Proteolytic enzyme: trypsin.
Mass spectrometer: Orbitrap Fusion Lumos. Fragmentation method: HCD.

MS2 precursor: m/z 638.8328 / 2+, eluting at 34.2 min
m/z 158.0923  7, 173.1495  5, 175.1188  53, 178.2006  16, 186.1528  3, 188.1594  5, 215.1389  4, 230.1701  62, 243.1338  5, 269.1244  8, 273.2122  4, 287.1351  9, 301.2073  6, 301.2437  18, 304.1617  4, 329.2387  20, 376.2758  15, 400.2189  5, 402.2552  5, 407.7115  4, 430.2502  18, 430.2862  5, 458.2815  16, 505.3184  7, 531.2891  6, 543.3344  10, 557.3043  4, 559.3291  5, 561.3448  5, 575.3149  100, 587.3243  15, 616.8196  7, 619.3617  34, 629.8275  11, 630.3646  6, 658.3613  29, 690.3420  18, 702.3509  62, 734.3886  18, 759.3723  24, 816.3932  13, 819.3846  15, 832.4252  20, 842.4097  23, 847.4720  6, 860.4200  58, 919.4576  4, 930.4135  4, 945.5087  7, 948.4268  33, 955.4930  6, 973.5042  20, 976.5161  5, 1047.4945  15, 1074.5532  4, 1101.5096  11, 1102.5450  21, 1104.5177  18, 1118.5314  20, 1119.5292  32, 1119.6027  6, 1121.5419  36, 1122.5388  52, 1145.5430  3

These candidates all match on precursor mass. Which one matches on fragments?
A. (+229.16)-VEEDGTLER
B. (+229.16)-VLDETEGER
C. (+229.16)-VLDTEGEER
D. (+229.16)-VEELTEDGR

A ((+229.16)-VEEDGTLER). A count of matched b and y ions gives 14 for A, 6 for B, 6 for C and 8 for D.

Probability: 0.99
Fragment ions: 175.1188: y1 +R | 304.1617: y2 +E | 575.3149: y5 +GTL | 690.3420: y6 +D | 819.3846: y7 +E | 948.4268: y8 +E | 329.2387: b1 +(+229.16)-V | 458.2815: b2 +E | 587.3243: b3 +E | 702.3509: b4 +D | 759.3723: b5 +G | 860.4200: b6 +T | 973.5042: b7 +L | 1102.5450: b8 +E | 158.0923: y1-NH3 | 287.1351: y2-NH3 | 400.2189: y3-NH3 | 557.3043: y5-H2O | 930.4135: y8-H2O | 842.4097: b6-H2O | 955.4930: b7-H2O | 301.2437: a1 | 430.2862: a2 | 559.3291: a3 | 832.4252: a6 | 945.5087: a7 | 1074.5532: a8 | 629.8275: prec-H2O²⁺ | 215.1389: internal TL | 243.1338: internal LE | 230.1701: whole tag